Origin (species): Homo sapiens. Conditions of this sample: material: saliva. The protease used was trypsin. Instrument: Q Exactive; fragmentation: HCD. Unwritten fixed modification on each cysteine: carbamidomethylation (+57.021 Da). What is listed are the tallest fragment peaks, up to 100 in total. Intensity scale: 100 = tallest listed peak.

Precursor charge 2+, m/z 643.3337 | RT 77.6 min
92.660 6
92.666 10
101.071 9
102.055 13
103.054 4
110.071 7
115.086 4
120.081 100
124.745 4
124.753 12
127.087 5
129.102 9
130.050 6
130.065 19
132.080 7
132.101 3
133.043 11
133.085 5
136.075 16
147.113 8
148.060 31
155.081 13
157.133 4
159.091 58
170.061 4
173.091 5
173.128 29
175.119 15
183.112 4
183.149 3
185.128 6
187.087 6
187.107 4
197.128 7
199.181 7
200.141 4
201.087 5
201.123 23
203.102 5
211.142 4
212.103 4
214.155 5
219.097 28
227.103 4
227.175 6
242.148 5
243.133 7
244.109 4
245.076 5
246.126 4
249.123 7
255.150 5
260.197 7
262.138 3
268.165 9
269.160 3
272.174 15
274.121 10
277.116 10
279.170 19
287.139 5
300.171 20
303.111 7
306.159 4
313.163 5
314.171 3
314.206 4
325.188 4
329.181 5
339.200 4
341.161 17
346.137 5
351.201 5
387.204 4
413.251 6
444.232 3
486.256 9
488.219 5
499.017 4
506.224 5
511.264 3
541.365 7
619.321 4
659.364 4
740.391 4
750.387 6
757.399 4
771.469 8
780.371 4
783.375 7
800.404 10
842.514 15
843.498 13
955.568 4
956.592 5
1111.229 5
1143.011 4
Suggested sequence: WLLLCNPGLAE
Match probability: 99%
Close rivals: none in contention
Mods: only the fixed ones
Molecular formula: C59H92N14O16S
Calculated monoisotopic mass: 1284.6536 Da
Precursor mass error: -0.6 ppm
Matched intensity: 27%
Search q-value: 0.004
Protein: Glycogen phosphorylase, liver form (PYGL, P06737)
Species: Homo sapiens
Neutral mass: 1284.653 Da
Explained peaks: immonium E 102.055, y1-18 130.050, immonium C(cam) 133.043, y1 148.060, immonium W 159.091, y2-18 201.087, y2 219.097, int GLA 242.148, int PGL 268.165, a2 272.174, b2 300.171, y3-18 314.171, int PGLA 339.200, int LLC 387.204, b3 413.251, y5 486.256, b6-17 783.375, b6 800.404